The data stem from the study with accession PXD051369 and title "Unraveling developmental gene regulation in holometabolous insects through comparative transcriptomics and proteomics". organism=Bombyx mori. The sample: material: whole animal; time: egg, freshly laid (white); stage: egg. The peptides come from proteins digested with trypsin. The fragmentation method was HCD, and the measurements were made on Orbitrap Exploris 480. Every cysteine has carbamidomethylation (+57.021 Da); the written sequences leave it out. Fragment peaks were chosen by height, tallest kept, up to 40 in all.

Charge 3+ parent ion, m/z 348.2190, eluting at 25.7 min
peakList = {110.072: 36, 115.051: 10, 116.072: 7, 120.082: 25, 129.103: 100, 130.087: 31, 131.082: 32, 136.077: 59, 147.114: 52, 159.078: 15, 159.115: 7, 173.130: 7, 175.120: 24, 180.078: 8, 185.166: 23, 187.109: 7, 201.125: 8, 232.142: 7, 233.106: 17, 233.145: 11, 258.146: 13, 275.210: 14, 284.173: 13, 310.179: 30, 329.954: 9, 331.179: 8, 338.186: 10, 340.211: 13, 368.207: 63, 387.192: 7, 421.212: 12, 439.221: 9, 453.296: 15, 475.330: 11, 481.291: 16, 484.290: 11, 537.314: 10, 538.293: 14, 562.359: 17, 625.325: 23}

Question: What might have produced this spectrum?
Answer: RPGGLSSLKK
Match confidence: confident, 99%
Runners-up: none close

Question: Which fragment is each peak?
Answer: y1-H2O (129.103); y1-NH3 (130.087); y1 (147.114); b5-H2O²⁺ (232.142); int. GLS (258.146); y2 (275.210); a4 (340.211); b4 (368.207); a5 (453.296); y4 (475.330); b5 (481.291); y5 (562.359)

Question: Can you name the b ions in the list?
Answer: b4 and b5.

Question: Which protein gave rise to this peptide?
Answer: Nucleoporin Nup133/Nup155-like N-terminal domain-containing protein (A0A8R2R3M0), residues 25 to 34.